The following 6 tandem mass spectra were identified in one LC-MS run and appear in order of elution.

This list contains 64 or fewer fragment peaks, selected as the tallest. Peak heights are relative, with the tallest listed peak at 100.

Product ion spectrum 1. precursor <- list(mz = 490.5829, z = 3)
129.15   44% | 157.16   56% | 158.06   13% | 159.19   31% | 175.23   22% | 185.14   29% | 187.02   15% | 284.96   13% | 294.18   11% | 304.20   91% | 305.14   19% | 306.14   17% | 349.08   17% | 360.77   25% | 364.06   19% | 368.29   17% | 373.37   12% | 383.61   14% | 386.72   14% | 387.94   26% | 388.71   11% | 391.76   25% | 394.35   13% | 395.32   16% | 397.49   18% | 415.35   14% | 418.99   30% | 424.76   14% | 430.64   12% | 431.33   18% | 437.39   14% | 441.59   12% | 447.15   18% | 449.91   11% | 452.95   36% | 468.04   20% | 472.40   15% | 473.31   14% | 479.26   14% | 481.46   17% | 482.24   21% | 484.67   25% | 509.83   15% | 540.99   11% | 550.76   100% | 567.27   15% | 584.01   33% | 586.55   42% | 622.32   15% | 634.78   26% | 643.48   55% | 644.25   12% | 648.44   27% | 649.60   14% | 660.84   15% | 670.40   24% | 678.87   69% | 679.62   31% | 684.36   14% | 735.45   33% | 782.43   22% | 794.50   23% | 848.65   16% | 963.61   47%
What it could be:
1) LANAHDLSTKDER 99%
Mods: none
Share of listed intensity explained: 49%
Labelled peaks:
129.15   44% = ? | 157.16   56% = a(2) or y(1)-H2O | 158.06   13% = ? | 159.19   31% = ? | 175.23   22% = y(1) | 185.14   29% = b(2) | 187.02   15% = ? | 284.96   13% = ? | 294.18   11% = ? | 304.20   91% = y(2) | 305.14   19% = ? | 306.14   17% = ? | 349.08   17% = ? | 360.77   25% = ? | 364.06   19% = ? | 368.29   17% = y(6)++ or b(7)++ | 373.37   12% = ? | 383.61   14% = ? | 386.72   14% = ? | 387.94   26% = ? | 388.71   11% = ? | 391.76   25% = ? | 394.35   13% = ? | 395.32   16% = ? | 397.49   18% = ? | 415.35   14% = ? | 418.99   30% = ? | 424.76   14% = y(7)++ | 430.64   12% = ? | 431.33   18% = ? | 437.39   14% = ? | 441.59   12% = ? | 447.15   18% = ? | 449.91   11% = ? | 452.95   36% = y(12)+++ | 468.04   20% = ? | 472.40   15% = ? | 473.31   14% = ? | 479.26   14% = ? | 481.46   17% = ? | 482.24   21% = y(8)++ | 484.67   25% = prec-H2O+++ | 509.83   15% = ? | 540.99   11% = ? | 550.76   100% = y(9)++ | 567.27   15% = ? | 584.01   33% = b(11)++ | 586.55   42% = y(10)++ | 622.32   15% = b(6) | 634.78   26% = ? | 643.48   55% = y(11)++ | 644.25   12% = ? | 648.44   27% = y(5) | 649.60   14% = y(5) isotope | 660.84   15% = ? | 670.40   24% = ? | 678.87   69% = y(12)++ | 679.62   31% = ? | 684.36   14% = ? | 735.45   33% = y(6) or b(7) | 782.43   22% = ? | 794.50   23% = ? | 848.65   16% = y(7) | 963.61   47% = y(8)

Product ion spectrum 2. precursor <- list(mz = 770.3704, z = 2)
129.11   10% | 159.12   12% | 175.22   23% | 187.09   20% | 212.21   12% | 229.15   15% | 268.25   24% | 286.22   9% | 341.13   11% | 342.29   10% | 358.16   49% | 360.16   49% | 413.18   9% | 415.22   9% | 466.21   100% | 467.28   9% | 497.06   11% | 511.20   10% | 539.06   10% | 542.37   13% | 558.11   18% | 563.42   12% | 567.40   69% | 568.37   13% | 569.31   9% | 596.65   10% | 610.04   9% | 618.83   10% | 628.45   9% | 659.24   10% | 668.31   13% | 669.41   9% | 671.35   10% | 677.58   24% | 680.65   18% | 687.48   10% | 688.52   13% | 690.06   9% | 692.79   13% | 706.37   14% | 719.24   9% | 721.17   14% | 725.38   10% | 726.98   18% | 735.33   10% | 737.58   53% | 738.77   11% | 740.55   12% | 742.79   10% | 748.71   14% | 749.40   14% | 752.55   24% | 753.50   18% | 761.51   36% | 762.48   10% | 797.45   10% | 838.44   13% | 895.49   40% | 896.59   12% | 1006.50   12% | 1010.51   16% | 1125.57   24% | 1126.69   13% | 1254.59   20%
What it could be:
1) VSVEDDGTGITPGHR 99%
Mods: none
Share of listed intensity explained: 51%
Labelled peaks:
129.11   10% = ? | 159.12   12% = a(2) | 175.22   23% = y(1) | 187.09   20% = b(2) | 212.21   12% = ? | 229.15   15% = ? | 268.25   24% = b(3)-H2O | 286.22   9% = b(3) | 341.13   11% = ? | 342.29   10% = ? | 358.16   49% = ? | 360.16   49% = ? | 413.18   9% = ? | 415.22   9% = b(4) | 466.21   100% = y(4) | 467.28   9% = y(4) isotope | 497.06   11% = ? | 511.20   10% = ? | 539.06   10% = ? | 542.37   13% = ? | 558.11   18% = ? | 563.42   12% = y(11)++ | 567.40   69% = y(5) | 568.37   13% = y(5) isotope | 569.31   9% = ? | 596.65   10% = ? | 610.04   9% = ? | 618.83   10% = ? | 628.45   9% = ? | 659.24   10% = ? | 668.31   13% = ? | 669.41   9% = ? | 671.35   10% = ? | 677.58   24% = y(13)++ | 680.65   18% = y(6) | 687.48   10% = ? | 688.52   13% = ? | 690.06   9% = ? | 692.79   13% = ? | 706.37   14% = ? | 719.24   9% = ? | 721.17   14% = ? | 725.38   10% = ? | 726.98   18% = ? | 735.33   10% = ? | 737.58   53% = y(7) | 738.77   11% = y(7) isotope | 740.55   12% = ? | 742.79   10% = ? | 748.71   14% = ? | 749.40   14% = ? | 752.55   24% = ? | 753.50   18% = ? | 761.51   36% = prec-H2O++ | 762.48   10% = ? | 797.45   10% = ? | 838.44   13% = y(8) | 895.49   40% = y(9) | 896.59   12% = y(9) isotope | 1006.50   12% = ? | 1010.51   16% = y(10) | 1125.57   24% = y(11) | 1126.69   13% = y(11) isotope | 1254.59   20% = y(12)

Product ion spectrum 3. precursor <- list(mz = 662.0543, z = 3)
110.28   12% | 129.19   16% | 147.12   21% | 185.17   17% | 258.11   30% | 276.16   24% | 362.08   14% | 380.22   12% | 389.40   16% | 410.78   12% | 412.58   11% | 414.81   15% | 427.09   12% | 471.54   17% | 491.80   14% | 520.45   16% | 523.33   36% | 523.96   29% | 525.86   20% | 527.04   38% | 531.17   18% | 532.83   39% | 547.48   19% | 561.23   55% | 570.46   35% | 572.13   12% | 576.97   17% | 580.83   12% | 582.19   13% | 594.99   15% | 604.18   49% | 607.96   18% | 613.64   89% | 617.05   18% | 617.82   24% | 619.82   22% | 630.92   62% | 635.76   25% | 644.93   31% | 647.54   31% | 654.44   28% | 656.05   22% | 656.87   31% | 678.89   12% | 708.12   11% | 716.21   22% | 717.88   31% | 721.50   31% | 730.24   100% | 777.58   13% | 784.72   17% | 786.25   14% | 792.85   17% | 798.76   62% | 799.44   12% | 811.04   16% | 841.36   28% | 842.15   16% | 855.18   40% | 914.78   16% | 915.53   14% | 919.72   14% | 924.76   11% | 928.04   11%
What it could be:
1) RTGAQIRGPIPLPTHIEK 90%
Mods: none
Share of listed intensity explained: 35%
Source protein: Small ribosomal subunit protein uS10 (rpsJ, A9W4Q0)
Position in protein: 31-48
Labelled peaks:
110.28   12% = ? | 129.19   16% = a(1) or y(1)-H2O | 147.12   21% = y(1) | 185.17   17% = ? | 258.11   30% = b(2) | 276.16   24% = y(2) | 362.08   14% = ? | 380.22   12% = ? | 389.40   16% = y(3) | 410.78   12% = ? | 412.58   11% = ? | 414.81   15% = ? | 427.09   12% = ? | 471.54   17% = ? | 491.80   14% = ? | 520.45   16% = ? | 523.33   36% = ? | 523.96   29% = ? | 525.86   20% = b(10)++ | 527.04   38% = ? | 531.17   18% = ? | 532.83   39% = b(15)+++ | 547.48   19% = ? | 561.23   55% = ? | 570.46   35% = ? | 572.13   12% = ? | 576.97   17% = ? | 580.83   12% = ? | 582.19   13% = ? | 594.99   15% = ? | 604.18   49% = ? | 607.96   18% = ? | 613.64   89% = b(17)+++ | 617.05   18% = ? | 617.82   24% = ? | 619.82   22% = ? | 630.92   62% = b(12)++ | 635.76   25% = ? | 644.93   31% = ? | 647.54   31% = ? | 654.44   28% = ? | 656.05   22% = ? | 656.87   31% = ? | 678.89   12% = ? | 708.12   11% = ? | 716.21   22% = ? | 717.88   31% = ? | 721.50   31% = ? | 730.24   100% = b(14)++ | 777.58   13% = ? | 784.72   17% = ? | 786.25   14% = ? | 792.85   17% = ? | 798.76   62% = b(15)++ | 799.44   12% = ? | 811.04   16% = ? | 841.36   28% = ? | 842.15   16% = ? | 855.18   40% = b(16)++ | 914.78   16% = y(17)++ | 915.53   14% = ? | 919.72   14% = b(17)++ | 924.76   11% = ? | 928.04   11% = ?

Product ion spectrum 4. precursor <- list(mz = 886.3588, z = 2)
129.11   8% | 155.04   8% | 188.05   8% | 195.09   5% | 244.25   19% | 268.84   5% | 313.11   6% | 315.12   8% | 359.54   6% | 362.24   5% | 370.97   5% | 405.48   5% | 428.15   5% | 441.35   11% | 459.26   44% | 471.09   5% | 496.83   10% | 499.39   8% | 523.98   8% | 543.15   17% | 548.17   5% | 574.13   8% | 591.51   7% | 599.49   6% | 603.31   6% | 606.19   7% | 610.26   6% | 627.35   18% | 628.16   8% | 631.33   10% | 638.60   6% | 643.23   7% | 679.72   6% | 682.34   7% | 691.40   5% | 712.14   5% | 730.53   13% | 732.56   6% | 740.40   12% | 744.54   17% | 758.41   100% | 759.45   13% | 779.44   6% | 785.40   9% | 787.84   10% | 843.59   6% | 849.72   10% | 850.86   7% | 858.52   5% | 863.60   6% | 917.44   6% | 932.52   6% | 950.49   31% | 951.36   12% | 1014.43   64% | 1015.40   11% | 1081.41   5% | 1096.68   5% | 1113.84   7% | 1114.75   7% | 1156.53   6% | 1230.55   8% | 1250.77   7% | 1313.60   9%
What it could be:
1) KDSGAPAMPGGGGM[Oxidation]GGM[Oxidation]DF 90%
Mods: oxidation on M14 and oxidation on M17
Share of listed intensity explained: 51%
Labelled peaks:
129.11   8% = ? | 155.04   8% = ? | 188.05   8% = ? | 195.09   5% = ? | 244.25   19% = b(2) | 268.84   5% = ? | 313.11   6% = b(3)-H2O | 315.12   8% = ? | 359.54   6% = ? | 362.24   5% = ? | 370.97   5% = ? | 405.48   5% = ? | 428.15   5% = y(3) | 441.35   11% = b(5)-H2O | 459.26   44% = b(5) | 471.09   5% = ? | 496.83   10% = ? | 499.39   8% = ? | 523.98   8% = ? | 543.15   17% = ? | 548.17   5% = ? | 574.13   8% = ? | 591.51   7% = ? | 599.49   6% = a(7) | 603.31   6% = ? | 606.19   7% = ? | 610.26   6% = b(7)-NH3 | 627.35   18% = b(7) | 628.16   8% = b(7) isotope | 631.33   10% = ? | 638.60   6% = ? | 643.23   7% = ? | 679.72   6% = ? | 682.34   7% = ? | 691.40   5% = ? | 712.14   5% = ? | 730.53   13% = a(8) | 732.56   6% = ? | 740.40   12% = b(8)-H2O | 744.54   17% = ? | 758.41   100% = b(8) | 759.45   13% = b(8) isotope | 779.44   6% = ? | 785.40   9% = y(8)-H2O | 787.84   10% = ? | 843.59   6% = ? | 849.72   10% = ? | 850.86   7% = ? | 858.52   5% = ? | 863.60   6% = ? | 917.44   6% = y(10) | 932.52   6% = ? | 950.49   31% = ? | 951.36   12% = ? | 1014.43   64% = y(11) | 1015.40   11% = y(11) isotope | 1081.41   5% = ? | 1096.68   5% = ? | 1113.84   7% = ? | 1114.75   7% = ? | 1156.53   6% = ? | 1230.55   8% = b(14) | 1250.77   7% = ? | 1313.60   9% = y(14)

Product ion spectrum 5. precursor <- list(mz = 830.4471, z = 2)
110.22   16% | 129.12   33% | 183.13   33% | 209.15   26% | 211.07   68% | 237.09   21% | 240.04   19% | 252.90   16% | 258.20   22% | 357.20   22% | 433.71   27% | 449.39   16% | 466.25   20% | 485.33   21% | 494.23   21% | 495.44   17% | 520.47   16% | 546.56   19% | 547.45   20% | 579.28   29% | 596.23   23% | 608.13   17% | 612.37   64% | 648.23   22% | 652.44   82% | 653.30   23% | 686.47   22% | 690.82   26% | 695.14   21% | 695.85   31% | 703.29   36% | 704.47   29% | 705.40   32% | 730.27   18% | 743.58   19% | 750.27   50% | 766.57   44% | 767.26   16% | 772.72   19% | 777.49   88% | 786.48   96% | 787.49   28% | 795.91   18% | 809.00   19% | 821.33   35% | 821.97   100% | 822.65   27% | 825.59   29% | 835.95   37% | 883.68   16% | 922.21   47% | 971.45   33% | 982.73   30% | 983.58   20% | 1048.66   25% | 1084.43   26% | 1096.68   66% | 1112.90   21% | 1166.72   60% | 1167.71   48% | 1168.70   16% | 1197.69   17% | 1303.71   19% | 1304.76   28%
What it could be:
1) EKVHALTDRFPIYA 99%
Mods: none
Share of listed intensity explained: 24%
Source protein: Serine hydroxymethyltransferase (glyA, A9VYW6)
Position in protein: 421-434
Labelled peaks:
110.22   16% = immonium H | 129.12   33% = ? | 183.13   33% = ? | 209.15   26% = ? | 211.07   68% = ? | 237.09   21% = ? | 240.04   19% = ? | 252.90   16% = ? | 258.20   22% = b(2) | 357.20   22% = b(3) | 433.71   27% = ? | 449.39   16% = ? | 466.25   20% = a(4) | 485.33   21% = ? | 494.23   21% = b(4) | 495.44   17% = ? | 520.47   16% = ? | 546.56   19% = ? | 547.45   20% = b(5)-H2O | 579.28   29% = ? | 596.23   23% = ? | 608.13   17% = ? | 612.37   64% = ? | 648.23   22% = ? | 652.44   82% = y(11)++ | 653.30   23% = ? | 686.47   22% = ? | 690.82   26% = ? | 695.14   21% = ? | 695.85   31% = ? | 703.29   36% = ? | 704.47   29% = ? | 705.40   32% = ? | 730.27   18% = ? | 743.58   19% = ? | 750.27   50% = ? | 766.57   44% = y(6) | 767.26   16% = ? | 772.72   19% = ? | 777.49   88% = ? | 786.48   96% = ? | 787.49   28% = ? | 795.91   18% = ? | 809.00   19% = ? | 821.33   35% = prec-H2O++ | 821.97   100% = ? | 822.65   27% = ? | 825.59   29% = ? | 835.95   37% = ? | 883.68   16% = ? | 922.21   47% = ? | 971.45   33% = ? | 982.73   30% = y(8) | 983.58   20% = y(8) isotope | 1048.66   25% = ? | 1084.43   26% = ? | 1096.68   66% = ? | 1112.90   21% = ? | 1166.72   60% = y(10) | 1167.71   48% = y(10) isotope | 1168.70   16% = ? | 1197.69   17% = b(10) | 1303.71   19% = y(11) | 1304.76   28% = ?

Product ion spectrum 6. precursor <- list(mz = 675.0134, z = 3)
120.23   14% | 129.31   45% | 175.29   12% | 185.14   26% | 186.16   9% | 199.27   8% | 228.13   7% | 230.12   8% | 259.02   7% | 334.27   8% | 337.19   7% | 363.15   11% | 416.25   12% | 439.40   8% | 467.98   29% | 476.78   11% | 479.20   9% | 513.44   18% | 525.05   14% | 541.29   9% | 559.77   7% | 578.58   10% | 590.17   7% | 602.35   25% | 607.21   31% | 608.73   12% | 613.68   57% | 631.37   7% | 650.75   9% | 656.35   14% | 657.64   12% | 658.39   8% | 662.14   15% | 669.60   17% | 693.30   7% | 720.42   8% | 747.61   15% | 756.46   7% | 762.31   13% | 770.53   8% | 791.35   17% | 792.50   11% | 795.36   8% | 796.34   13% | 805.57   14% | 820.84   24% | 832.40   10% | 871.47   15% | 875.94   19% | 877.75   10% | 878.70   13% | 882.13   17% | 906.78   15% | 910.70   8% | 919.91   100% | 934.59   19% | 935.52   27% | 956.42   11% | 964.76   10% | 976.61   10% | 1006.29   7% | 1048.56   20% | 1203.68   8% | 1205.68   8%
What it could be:
1) GKPTQDDYALGGFADALKR 99%
Mods: none
Share of listed intensity explained: 37%
Labelled peaks:
120.23   14% = immonium F | 129.31   45% = ? | 175.29   12% = y(1) | 185.14   26% = ? | 186.16   9% = ? | 199.27   8% = ? | 228.13   7% = ? | 230.12   8% = ? | 259.02   7% = ? | 334.27   8% = ? | 337.19   7% = y(6)++ | 363.15   11% = ? | 416.25   12% = y(3) | 439.40   8% = y(8)++ | 467.98   29% = y(9)++ | 476.78   11% = ? | 479.20   9% = ? | 513.44   18% = ? | 525.05   14% = ? | 541.29   9% = ? | 559.77   7% = y(11)++ | 578.58   10% = ? | 590.17   7% = ? | 602.35   25% = y(5) or b(12)++ | 607.21   31% = ? | 608.73   12% = ? | 613.68   57% = y(17)+++ | 631.37   7% = ? | 650.75   9% = ? | 656.35   14% = y(18)+++ or y(6)-NH3 | 657.64   12% = ? | 658.39   8% = ? | 662.14   15% = ? | 669.60   17% = ? | 693.30   7% = ? | 720.42   8% = ? | 747.61   15% = y(14)-H2O++ | 756.46   7% = y(14)++ | 762.31   13% = ? | 770.53   8% = ? | 791.35   17% = ? | 792.50   11% = ? | 795.36   8% = ? | 796.34   13% = ? | 805.57   14% = ? | 820.84   24% = ? | 832.40   10% = ? | 871.47   15% = ? | 875.94   19% = ? | 877.75   10% = y(8) | 878.70   13% = ? | 882.13   17% = ? | 906.78   15% = ? | 910.70   8% = y(17)-H2O++ | 919.91   100% = y(17)++ | 934.59   19% = y(9) | 935.52   27% = ? | 956.42   11% = ? | 964.76   10% = ? | 976.61   10% = b(9) | 1006.29   7% = ? | 1048.56   20% = ? | 1203.68   8% = b(12) | 1205.68   8% = ?

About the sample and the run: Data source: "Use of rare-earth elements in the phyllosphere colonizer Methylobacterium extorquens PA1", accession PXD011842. The sample was obtained from Methylorubrum extorquens PA1. The digesting enzyme was trypsin. Fragmentation by HCD; spectra measured on Orbitrap Fusion. Fragment m/z values are accurate only to about 0.5.